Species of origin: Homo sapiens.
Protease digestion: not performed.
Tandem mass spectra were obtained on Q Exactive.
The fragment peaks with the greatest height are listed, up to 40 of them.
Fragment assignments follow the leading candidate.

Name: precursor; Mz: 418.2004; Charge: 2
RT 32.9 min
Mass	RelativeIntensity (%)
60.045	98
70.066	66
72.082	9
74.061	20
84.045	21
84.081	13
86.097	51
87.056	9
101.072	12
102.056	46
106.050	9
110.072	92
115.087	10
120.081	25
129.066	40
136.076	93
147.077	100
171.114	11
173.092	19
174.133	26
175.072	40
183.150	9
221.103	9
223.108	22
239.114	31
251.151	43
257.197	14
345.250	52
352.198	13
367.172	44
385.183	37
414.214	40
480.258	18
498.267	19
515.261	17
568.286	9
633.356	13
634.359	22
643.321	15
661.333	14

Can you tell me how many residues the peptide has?
The peptide has 8 residues.

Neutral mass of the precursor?
In daltons, 834.386, from (m/z − 1.00728) × 2.

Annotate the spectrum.
a(1) = 60.045 | immonium T = 74.061 | immonium L/I = 86.097 | immonium H = 110.072 | y(2)-H2O = 129.066 | immonium Y = 136.076 | y(2) = 147.077 | internal-TA = 173.092 | b(2) = 175.072 | internal-HT-H2O = 221.103 | internal-HT = 239.114 | internal-LH = 251.151 | internal-LHT = 352.198 | y(4)-H2O = 367.172 | y(4) = 385.183 | internal-YLH = 414.214 | y(5)-H2O = 480.258 | y(5) = 498.267 | internal-YLHT = 515.261 | y(6)-H2O = 643.321 | y(6) = 661.333

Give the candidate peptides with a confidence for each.
SSYLHTAG [0.98]

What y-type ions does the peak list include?
y2, y4, y5 and y6.

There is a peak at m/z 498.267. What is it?
That's y(5) at m/z 498.267, in other words the last 5 residues (LHTAG), charge 1+.

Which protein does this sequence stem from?
Collagen alpha-1(XVII) chain (COL17A1, Q9UMD9), residues 1202 to 1209.